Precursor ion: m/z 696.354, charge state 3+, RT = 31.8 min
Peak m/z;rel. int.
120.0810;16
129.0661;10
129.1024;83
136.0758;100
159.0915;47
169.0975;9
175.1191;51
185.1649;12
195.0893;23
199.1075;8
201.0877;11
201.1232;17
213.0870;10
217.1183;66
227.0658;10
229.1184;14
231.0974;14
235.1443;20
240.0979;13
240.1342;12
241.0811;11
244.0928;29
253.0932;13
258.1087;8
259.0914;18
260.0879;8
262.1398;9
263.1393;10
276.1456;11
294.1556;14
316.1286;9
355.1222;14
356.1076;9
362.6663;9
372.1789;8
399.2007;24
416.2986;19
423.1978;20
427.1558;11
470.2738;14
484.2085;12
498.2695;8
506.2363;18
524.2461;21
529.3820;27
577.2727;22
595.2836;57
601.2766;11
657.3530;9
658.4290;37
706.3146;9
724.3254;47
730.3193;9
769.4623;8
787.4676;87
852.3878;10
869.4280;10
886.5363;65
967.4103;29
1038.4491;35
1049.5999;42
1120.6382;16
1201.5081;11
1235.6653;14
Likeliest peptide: HGVETAEQDAYVEEIIKR (99%)
Monoisotopic mass: 2086.0331 Da | Bond coverage: 15 of 17 | Measured neutral mass: 2086.040 Da | Order not shown by the fragments: H1-G2, I16-K17
Fragment ions: y1 at 175.1191; y3 at 416.2986; y4 at 529.3820; y5 at 658.4290; y6 at 787.4676; y7 at 886.5363; y8 at 1049.5999; y9 at 1120.6382; y10 at 1235.6653; b2 at 195.0893; b3 at 294.1556; b4 at 423.1978; b5 at 524.2461; b6 at 595.2836; b7 at 724.3254; b7++ at 362.6663; b8 at 852.3878; b9 at 967.4103; b9++ at 484.2085; b10 at 1038.4491; b11 at 1201.5081; y6-H2O at 769.4623; b3-H2O at 276.1456; b5-H2O at 506.2363; b6-H2O at 577.2727; b7-H2O at 706.3146; int AE at 201.0877; int VE-CO at 201.1232; int ET-H2O at 213.0870; int VE at 229.1184; int ET at 231.0974; int YV-CO at 235.1443; int EQ-H2O at 240.0979; int EE-H2O at 241.0811; int QD at 244.0928; int EQ at 258.1087; int EE at 259.0914; int YV at 263.1393; int EEI at 372.1789; imm. Y at 136.0758

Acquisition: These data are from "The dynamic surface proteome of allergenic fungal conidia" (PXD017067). Sample conditions: organism: Alternaria alternata; material: resting conidia. The sample was digested using trypsin. Spectra were acquired on Q Exactive.